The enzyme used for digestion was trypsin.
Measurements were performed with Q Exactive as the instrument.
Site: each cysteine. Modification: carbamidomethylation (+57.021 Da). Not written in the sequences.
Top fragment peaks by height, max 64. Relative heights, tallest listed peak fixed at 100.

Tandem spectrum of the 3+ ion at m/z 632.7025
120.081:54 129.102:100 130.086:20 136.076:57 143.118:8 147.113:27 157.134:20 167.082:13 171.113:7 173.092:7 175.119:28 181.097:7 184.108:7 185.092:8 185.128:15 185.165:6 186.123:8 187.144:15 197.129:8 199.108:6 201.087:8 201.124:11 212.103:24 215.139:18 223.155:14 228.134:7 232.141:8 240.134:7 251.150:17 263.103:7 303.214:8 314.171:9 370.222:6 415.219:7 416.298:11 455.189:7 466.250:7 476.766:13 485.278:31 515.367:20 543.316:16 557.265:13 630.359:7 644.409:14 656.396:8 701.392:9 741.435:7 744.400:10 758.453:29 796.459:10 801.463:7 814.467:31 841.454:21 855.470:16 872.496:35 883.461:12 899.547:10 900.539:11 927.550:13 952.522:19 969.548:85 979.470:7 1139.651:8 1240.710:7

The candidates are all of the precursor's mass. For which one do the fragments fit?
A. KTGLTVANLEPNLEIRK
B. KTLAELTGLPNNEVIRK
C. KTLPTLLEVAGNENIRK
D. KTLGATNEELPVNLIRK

KTLAELTGLPNNEVIRK, listed as B.

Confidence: secure
Peak labels:
- 129.102: y1-H2O
- 969.548: y8
- 872.496: y7
- 814.467: b8
- 485.278: y8 2+
- 758.453: y6
- 147.113: y1
- 212.103: PN internal
- 515.367: y4
- 130.086: y1-NH3
- 157.134: LA-CO internal
- 952.522: y8-NH3
- 215.139: TL internal
- 543.316: b5
- 855.470: y7-NH3
- 187.144: TL-CO internal
- 185.128: LA internal
- 644.409: y5
- 476.766: y8-NH3 2+
- 927.550: b9
- 416.298: y3
- 796.459: b8-H2O
- 314.171: LAE internal
- 197.129: TL-H2O internal
- 656.396: b6
- 1139.651: y10
- 303.214: y2
- 143.118: GL-CO internal
- 201.087: AE internal
- 171.113: GL internal
- 415.219: TLAE internal
- 455.189: PNNE internal
- 173.092: AE-CO internal
- 1240.710: y11
- 184.108: PN-CO internal
- 370.222: b7-H2O 2+